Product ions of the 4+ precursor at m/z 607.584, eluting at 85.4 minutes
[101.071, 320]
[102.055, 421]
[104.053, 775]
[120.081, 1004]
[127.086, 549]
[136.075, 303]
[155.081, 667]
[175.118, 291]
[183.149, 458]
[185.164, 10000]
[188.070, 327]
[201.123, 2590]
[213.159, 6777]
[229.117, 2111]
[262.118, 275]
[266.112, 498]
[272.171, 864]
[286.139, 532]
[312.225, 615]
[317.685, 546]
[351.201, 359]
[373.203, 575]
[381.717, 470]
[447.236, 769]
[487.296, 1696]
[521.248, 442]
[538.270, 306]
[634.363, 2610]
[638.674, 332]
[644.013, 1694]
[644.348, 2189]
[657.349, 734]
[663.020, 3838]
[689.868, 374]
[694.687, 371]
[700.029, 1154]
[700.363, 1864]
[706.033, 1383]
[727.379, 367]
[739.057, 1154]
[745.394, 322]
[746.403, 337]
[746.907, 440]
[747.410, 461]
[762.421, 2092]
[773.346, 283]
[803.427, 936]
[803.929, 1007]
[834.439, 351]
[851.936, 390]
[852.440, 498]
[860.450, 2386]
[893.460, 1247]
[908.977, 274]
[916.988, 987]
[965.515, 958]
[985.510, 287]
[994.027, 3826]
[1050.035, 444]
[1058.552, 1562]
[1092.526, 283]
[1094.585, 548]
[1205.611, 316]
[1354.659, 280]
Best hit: VLVEGPLNNLRESLMQFSKPR
Confidence: 0.99
Chemical formula: C107H179N31O31S | Matched intensity: 86% | Organism: Homo sapiens | Neutral mass: 2426.307 Da | Residues whose order the peaks leave open: V1-L2, R11-L14, S18-K19
Ions assigned:
185.164,a2
213.159,b2
663.020,y17³⁺
994.027,y17²⁺
634.363,y5
201.123,int SL
860.450,y14²⁺
644.348,y16³⁺ isotope
229.117,int VE
762.421,y6
487.296,y4
644.013,y16³⁺
1058.552,y18²⁺
706.033,y18³⁺
893.460,y7
739.057,y19³⁺
803.929,y13²⁺ isotope
120.081,imm. F
916.988,y15²⁺
965.515,y16²⁺
803.427,y13²⁺
272.171,y2
104.053,imm. M
447.236,y7²⁺
155.081,int GP
312.225,b3
373.203,y6-NH3²⁺
127.086,int GP-CO
317.685,y5²⁺
286.139,int VEG
852.440,y14-NH3²⁺ isotope
381.717,y6²⁺
747.410,y12²⁺ 2nd isotope
1050.035,y18-NH3²⁺
746.907,y12²⁺ isotope
102.055,imm. E
851.936,y14-NH3²⁺
689.868,y11²⁺
746.403,y12²⁺
745.394,y6-NH3
101.071,imm. Q
175.118,y1
985.510,y17-NH3²⁺

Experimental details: The sample was sourced from Homo sapiens. Experimental condition: extract: whole proteome; method: triplex SILAC (light/medium/heavy), basic reversed-phase fractionation, Q Exactive; silac mix: light lenalidomide 1 uM, medium lenalidomide 10 uM, heavy DMSO; fraction: 14. The proteins were cleaved with trypsin. Fragmentation | HCD.